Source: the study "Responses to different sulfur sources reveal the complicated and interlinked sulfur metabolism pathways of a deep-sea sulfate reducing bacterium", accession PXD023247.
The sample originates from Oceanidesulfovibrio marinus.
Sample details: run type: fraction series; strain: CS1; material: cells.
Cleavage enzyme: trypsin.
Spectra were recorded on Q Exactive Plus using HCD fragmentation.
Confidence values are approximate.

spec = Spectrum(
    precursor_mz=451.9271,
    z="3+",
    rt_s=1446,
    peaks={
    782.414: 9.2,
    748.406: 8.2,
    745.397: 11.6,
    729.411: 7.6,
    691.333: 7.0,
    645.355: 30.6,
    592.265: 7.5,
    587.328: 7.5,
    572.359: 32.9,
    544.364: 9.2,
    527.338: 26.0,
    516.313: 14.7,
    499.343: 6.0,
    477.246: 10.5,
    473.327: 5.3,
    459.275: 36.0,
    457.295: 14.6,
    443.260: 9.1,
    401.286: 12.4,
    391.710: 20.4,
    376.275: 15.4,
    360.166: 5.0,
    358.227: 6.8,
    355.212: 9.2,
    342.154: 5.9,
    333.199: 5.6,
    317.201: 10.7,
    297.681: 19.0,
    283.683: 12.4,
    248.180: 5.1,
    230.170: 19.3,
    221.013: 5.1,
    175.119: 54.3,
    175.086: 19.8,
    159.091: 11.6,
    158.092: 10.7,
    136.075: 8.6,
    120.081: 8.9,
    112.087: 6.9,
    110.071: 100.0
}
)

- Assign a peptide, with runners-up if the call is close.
  (+229.16)-GATIHEDLLR
Estimated confidence: 99%
Not ruled out: none found

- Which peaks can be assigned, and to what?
  Imm-H at 110.071; Imm-R-NH3 at 112.087; y_1-NH3 at 158.092; y_1 at 175.119; whole tag at 230.170; b_5++ at 355.212; b_2 at 358.227; y_6++ at 391.710; y_3 at 401.286; b_3 at 459.275; b_7++ at 477.246; y_4 at 516.313; a_4 at 544.364; b_4 at 572.359; y_5 at 645.355; y_6 at 782.414

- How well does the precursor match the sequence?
  The expected m/z is 451.9278, making the error -1.5 ppm.

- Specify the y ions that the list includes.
  y1, y3, y4, y5 and y6.

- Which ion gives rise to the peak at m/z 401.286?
  The annotation at m/z 401.286 is y_3, which stands for the last 3 residues (LLR), charge 1+.